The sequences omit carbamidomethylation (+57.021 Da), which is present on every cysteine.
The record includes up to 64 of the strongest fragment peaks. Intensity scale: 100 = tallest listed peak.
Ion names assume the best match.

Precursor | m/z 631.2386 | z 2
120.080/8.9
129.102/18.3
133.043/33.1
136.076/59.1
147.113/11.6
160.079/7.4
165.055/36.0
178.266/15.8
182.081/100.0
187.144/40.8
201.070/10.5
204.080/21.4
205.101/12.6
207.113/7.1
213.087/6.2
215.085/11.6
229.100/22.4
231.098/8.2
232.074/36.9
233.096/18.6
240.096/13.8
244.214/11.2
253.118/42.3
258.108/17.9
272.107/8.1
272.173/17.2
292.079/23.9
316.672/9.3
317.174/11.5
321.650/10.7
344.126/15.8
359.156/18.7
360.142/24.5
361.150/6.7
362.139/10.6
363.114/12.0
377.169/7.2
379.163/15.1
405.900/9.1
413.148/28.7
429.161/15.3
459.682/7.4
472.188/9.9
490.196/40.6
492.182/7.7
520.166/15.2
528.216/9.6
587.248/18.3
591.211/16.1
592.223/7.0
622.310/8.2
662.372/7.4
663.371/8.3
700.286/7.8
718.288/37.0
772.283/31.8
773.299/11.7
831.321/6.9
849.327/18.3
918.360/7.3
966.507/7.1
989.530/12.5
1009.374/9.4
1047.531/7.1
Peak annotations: 182.081 y1+, 253.118 y2+, 413.148 y3+, 772.283 y6+, 233.096 b2+, 362.139 b3+, 490.196 b4+, 587.248 b5+, 718.288 b6+, 849.327 b7+, 1009.374 b8+, 215.085 b2-H2O+, 344.126 b3-H2O+, 472.188 b4-H2O+, 700.286 b6-H2O+, 831.321 b7-H2O+, 205.101 a2+, 204.080 int(CA-CO), 213.087 int(TE-H2O), 229.100 int(PM), 231.098 int(TE), 232.074 int(CA), 240.096 int(EQ-H2O), 258.108 int(EQ), 292.079 int(MC), 359.156 int(TEQ), 360.142 int(PMM), 363.114 int(MCA), 591.211 int(PMMCA), 133.043 C(cam) immonium, 136.076 Y immonium
Top candidate: MTEQPMMCAY
Probability correct: 99%
Modifications: only the fixed ones | Molecular formula: C51H80N12O17S4 | Mass error: -1.6 ppm | Matched intensity: 65% | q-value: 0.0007 | Source protein: Medium-chain specific acyl-CoA dehydrogenase, mitochondrial (Acadm, P45952) | Residues: 149-158 | Taxon: Mus musculus | Measured neutral mass: 1260.463 Da | Specificity: one end was not made by the enzyme | Residues the ladder does not order: M1-T2

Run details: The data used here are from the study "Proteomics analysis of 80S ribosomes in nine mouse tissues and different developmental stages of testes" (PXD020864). The sample originates from Mus musculus. Enzymatic digestion was performed using trypsin. How were the spectra acquired? On Orbitrap Fusion Lumos, using HCD.